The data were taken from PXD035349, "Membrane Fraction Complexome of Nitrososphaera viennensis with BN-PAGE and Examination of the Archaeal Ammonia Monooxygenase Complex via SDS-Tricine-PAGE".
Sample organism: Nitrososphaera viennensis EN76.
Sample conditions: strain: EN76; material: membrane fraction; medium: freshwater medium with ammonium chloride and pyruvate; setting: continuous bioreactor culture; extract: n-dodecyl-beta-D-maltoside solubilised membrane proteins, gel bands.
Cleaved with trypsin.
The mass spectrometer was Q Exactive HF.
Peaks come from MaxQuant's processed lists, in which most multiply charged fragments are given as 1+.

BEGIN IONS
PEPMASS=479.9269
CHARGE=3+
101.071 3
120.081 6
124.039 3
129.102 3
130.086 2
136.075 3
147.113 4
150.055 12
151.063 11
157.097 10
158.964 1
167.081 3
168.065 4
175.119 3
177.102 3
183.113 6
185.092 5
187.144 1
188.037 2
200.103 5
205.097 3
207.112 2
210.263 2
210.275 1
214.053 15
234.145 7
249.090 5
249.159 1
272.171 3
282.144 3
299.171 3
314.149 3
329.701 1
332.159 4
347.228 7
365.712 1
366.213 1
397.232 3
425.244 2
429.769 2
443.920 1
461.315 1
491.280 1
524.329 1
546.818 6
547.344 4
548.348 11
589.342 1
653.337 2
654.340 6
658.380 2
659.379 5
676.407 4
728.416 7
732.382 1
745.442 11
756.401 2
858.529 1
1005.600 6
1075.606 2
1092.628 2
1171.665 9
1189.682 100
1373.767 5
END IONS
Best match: TM(ox)PSFLGFIRPR (prob. 99%)
Mods: oxidation on M2
Chemical formula: C66H104N18O16S
Calculated monoisotopic mass: 1436.7598 Da
From protein: Uncharacterized protein (NVIE_007360, A0A060HN21)
Observed mass: 1436.759 Da
Fragment annotation: y1 175.119, y2 272.171, y6 745.442, y7 858.529, y7^2+ 429.769, y8 1005.600, y9 1092.628, y9^2+ 546.818, y10 1189.682, y10^3+ 397.232, b2 249.090, y4-17 524.329, y6-17 728.416, y9-17 1075.606, y10-18 1171.665, b2-64 185.092, b3-64 282.144, int. GF-28 177.102, int. GF 205.097, int. PSF-18 314.149, int. PSF 332.159, imm(F) 120.081